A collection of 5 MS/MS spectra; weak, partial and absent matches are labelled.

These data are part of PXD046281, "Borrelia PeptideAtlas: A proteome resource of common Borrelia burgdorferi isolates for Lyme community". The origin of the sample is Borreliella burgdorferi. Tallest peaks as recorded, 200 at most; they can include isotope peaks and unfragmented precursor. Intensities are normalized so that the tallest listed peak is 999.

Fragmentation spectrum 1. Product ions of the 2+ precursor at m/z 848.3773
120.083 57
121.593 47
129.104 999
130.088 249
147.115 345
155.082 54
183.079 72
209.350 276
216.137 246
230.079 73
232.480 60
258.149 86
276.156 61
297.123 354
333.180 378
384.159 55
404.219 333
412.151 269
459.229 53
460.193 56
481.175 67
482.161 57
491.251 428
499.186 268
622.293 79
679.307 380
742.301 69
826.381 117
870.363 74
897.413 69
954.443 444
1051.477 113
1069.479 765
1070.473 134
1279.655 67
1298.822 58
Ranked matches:
  (pyro)-QANDSKN(deam)GAFGMSAGEK (0.99)
Modified residues: cyclisation to pyroglutamate on the N-terminus and deamidation on N7
Elemental formula: C69H106N20O28S
Precursor error: +11.5 ppm
Annotated peaks:
ion	m/z
imm F	120.083
y1-H2O	129.104
y1-NH3	130.088
y1	147.115
a2	155.082
b2	183.079
SK internal	216.137
ND internal	230.079
y2-H2O	258.149
y2	276.156
b3	297.123
y3	333.180
a4	384.159
y4	404.219
b4	412.151
b5-H2O	481.175
b5-NH3	482.161
y5	491.251
b5	499.186
y6	622.293
y7	679.307
b7	742.301
y8	826.381
b9	870.363
y9	897.413
y10	954.443
y11-H2O	1051.477
y11	1069.479
y11 iso1	1070.473

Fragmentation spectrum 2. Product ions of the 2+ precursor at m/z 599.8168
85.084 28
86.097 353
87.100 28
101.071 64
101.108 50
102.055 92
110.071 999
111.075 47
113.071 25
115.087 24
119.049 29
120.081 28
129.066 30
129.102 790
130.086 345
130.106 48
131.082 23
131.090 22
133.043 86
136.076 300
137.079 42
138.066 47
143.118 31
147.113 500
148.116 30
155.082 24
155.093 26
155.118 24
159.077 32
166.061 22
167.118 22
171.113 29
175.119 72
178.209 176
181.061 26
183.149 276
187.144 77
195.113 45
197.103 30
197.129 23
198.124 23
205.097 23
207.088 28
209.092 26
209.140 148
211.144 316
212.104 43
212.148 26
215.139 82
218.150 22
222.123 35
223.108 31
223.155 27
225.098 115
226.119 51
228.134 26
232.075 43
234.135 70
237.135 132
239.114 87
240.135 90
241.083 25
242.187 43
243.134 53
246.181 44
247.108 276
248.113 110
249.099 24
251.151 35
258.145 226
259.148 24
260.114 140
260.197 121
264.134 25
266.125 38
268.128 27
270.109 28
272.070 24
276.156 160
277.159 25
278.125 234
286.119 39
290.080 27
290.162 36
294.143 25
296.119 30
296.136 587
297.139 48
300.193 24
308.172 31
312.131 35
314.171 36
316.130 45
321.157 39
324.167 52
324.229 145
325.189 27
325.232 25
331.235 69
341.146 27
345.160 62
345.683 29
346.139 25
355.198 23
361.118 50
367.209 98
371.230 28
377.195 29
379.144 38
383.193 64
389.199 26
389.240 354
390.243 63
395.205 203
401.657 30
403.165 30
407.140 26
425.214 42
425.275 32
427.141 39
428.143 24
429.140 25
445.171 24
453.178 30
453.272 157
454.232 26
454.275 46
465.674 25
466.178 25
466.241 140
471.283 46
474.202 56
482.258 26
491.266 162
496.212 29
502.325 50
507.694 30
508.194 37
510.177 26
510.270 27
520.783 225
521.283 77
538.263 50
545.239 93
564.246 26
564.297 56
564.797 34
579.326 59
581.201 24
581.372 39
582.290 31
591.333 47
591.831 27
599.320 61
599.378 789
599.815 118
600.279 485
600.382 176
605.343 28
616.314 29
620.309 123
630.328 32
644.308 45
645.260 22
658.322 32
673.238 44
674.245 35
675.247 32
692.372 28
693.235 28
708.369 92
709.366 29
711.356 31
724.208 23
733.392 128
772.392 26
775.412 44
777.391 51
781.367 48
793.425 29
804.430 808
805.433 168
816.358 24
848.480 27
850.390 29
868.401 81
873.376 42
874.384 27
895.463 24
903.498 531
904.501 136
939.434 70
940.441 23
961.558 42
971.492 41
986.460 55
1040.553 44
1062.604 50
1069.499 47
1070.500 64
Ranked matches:
  ASHVALEC(cam)ALK (0.99)
Modified residues: carbamidomethylation on C8
Elemental formula: C51H87N15O16S
Precursor error: +1.2 ppm
Annotated peaks:
ion	m/z
imm L/I	86.097
imm L/I iso1	87.100
imm K	101.108
imm E	102.055
imm H	110.071
imm H iso1	111.075
y1-H2O	129.102
y1-NH3	130.086
y1-H2O iso1	130.106
a2	131.082
y1-NH3 iso1	131.090
imm C(cam)	133.043
VA-CO internal	143.118
y1	147.113
y1 iso1	148.116
b2	159.077
VA internal	171.113
SH-CO internal	197.103
SH-H2O internal	207.088
HV-CO internal	209.140
LE-CO internal	215.139
SH internal	225.098
C(cam)A internal	232.075
HV internal	237.135
y2-H2O	242.187
LE internal	243.134
y2	260.197
EC(cam)-H2O internal	272.070
b3-H2O	278.125
EC(cam) internal	290.080
b3	296.136
b3 iso1	297.139
HVA internal	308.172
ALE internal	314.171
SHV internal	324.167
y3	331.235
C(cam)AL internal	345.160
b7-H2O^2	345.683
EC(cam)A internal	361.118
a4	367.209
b4-H2O	377.195
b4	395.205
LEC(cam) internal	403.165
b5	466.241
ALEC(cam) internal	474.202
y4	491.266
y9^2	520.783
y9^2 iso1	521.283
y10^2	564.297
y10^2 iso1	564.797
b6	579.326
prec^2	599.815
y5	620.309
b7	708.369
b7 iso1	709.366
y6	733.392
y7	804.430
y7 iso1	805.433
b8-H2O	850.390
b8	868.401
y8	903.498
y8 iso1	904.501
b9	939.434
b9 iso1	940.441
y9	1040.553

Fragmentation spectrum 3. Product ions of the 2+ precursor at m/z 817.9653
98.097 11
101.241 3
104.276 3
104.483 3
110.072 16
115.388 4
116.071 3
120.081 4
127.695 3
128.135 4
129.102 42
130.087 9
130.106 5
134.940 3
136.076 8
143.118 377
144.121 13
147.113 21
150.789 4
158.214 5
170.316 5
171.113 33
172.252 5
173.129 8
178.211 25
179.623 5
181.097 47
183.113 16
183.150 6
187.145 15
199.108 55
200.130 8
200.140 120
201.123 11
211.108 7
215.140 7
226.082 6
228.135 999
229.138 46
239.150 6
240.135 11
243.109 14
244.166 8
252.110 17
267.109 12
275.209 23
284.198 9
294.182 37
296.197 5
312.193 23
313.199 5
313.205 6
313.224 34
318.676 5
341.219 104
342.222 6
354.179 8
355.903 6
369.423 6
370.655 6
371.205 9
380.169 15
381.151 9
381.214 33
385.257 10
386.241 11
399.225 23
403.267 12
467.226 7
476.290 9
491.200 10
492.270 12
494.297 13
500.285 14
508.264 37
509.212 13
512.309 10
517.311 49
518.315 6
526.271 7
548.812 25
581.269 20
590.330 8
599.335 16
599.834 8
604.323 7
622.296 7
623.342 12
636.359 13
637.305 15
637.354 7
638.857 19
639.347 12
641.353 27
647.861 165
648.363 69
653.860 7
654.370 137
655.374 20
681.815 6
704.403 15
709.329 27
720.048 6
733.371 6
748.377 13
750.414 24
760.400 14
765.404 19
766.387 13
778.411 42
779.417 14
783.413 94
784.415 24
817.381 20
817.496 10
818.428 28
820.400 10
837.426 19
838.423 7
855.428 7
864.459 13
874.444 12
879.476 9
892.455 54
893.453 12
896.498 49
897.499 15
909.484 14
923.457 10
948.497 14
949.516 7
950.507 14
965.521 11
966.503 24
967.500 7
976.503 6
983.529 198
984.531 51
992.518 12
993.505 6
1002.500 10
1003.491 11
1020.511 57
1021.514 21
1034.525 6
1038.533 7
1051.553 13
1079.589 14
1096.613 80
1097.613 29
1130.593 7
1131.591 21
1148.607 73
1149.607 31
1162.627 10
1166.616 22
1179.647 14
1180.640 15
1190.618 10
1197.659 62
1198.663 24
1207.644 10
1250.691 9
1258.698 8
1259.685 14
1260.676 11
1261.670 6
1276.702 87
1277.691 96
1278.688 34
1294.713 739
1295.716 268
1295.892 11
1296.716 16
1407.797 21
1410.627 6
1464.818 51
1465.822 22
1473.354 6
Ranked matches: not identified

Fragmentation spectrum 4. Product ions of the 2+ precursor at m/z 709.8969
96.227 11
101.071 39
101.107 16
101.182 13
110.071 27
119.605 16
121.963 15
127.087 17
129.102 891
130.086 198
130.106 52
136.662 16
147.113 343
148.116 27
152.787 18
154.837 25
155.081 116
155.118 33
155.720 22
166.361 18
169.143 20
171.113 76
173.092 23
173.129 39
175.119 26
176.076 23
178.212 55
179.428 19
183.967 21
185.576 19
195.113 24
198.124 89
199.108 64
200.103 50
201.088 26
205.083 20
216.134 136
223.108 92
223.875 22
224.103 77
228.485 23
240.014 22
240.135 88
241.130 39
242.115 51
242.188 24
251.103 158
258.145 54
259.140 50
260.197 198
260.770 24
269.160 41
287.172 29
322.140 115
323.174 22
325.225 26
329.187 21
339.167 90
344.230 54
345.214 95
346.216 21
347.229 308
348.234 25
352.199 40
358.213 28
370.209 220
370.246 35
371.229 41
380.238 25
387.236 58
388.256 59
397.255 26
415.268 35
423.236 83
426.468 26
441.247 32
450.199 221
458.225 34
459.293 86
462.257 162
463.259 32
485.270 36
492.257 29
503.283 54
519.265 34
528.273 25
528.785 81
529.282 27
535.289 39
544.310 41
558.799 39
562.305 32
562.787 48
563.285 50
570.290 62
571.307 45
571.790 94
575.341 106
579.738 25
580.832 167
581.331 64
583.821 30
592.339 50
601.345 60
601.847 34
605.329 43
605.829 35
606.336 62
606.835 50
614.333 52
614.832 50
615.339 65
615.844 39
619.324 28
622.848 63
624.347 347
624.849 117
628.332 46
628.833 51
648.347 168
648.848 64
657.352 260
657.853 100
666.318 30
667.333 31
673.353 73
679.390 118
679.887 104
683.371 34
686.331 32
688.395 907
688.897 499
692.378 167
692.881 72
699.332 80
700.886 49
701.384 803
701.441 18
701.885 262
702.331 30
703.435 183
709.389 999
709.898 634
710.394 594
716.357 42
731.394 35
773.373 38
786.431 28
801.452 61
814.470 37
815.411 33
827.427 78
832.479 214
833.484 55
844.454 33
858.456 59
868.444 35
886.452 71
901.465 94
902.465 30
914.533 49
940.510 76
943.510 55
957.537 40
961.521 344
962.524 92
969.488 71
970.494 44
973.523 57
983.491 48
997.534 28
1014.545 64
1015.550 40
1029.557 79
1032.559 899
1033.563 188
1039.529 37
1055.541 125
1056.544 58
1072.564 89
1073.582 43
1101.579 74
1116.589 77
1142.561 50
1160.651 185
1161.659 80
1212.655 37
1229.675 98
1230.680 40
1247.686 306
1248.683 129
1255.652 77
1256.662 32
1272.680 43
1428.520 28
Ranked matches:
  (ac)-KDVMKSLIN(deam)SIK (0.85)
Modified residues: acetylation on the N-terminus and deamidation on N9
Elemental formula: C62H111N15O20S
Precursor error: -4.1 ppm
Annotated peaks:
ion	m/z
imm K	101.107
y1-H2O	129.102
y1-NH3	130.086
y1-H2O iso1	130.106
y1	147.113
y1 iso1	148.116
b1	171.113
y2-H2O	242.188
a2	258.145
y2	260.197
y3	347.229
y3 iso1	348.234
y4	462.257
y4 iso1	463.259
b9-NH3^2	528.273
b10-NH3^2	571.790
y5	575.341
b11-NH3^2	628.332
b11-NH3^2 iso1	628.833
prec-NH3^2	701.384
prec-NH3^2 iso1	701.885
prec^2	709.898
prec^2 iso1	710.394
b7-NH3	827.427
b7	844.454
b8-NH3	940.510
b8	957.537
b9-NH3	1055.541
b9-NH3 iso1	1056.544
b9	1072.564
b9 iso1	1073.582
b11-NH3	1255.652
b11-NH3 iso1	1256.662
b11	1272.680

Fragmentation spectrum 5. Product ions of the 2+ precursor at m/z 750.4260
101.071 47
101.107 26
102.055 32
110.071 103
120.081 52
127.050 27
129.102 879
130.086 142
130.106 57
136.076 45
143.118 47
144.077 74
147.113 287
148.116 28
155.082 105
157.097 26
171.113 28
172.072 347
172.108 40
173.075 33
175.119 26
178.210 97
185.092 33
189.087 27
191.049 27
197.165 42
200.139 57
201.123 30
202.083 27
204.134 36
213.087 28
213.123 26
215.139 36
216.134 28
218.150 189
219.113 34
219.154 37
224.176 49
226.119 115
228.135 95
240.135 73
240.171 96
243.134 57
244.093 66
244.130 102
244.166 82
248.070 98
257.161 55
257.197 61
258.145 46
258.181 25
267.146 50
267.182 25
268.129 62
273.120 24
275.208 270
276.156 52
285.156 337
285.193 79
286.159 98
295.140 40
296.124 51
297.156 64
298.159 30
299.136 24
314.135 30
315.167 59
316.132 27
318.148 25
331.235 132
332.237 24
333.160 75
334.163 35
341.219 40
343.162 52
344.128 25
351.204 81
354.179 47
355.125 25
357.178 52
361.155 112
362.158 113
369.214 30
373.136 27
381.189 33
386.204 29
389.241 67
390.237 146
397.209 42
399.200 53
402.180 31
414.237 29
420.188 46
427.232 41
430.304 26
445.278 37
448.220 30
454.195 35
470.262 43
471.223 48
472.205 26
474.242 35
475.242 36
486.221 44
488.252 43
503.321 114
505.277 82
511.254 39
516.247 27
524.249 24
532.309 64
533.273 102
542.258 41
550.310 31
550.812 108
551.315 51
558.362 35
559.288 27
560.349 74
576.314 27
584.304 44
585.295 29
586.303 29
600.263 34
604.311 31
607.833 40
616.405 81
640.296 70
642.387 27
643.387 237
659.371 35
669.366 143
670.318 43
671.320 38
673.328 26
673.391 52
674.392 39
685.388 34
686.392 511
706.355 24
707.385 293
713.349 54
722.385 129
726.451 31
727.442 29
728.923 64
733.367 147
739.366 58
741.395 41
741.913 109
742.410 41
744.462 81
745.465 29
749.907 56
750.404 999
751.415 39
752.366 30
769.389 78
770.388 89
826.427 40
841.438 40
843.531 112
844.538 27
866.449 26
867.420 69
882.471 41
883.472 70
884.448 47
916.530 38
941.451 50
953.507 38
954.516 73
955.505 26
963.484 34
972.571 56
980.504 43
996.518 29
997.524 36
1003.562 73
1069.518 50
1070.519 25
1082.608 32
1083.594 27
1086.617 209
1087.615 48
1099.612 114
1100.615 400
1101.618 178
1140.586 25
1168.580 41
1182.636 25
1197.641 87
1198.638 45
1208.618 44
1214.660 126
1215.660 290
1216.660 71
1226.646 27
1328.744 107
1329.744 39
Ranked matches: unassigned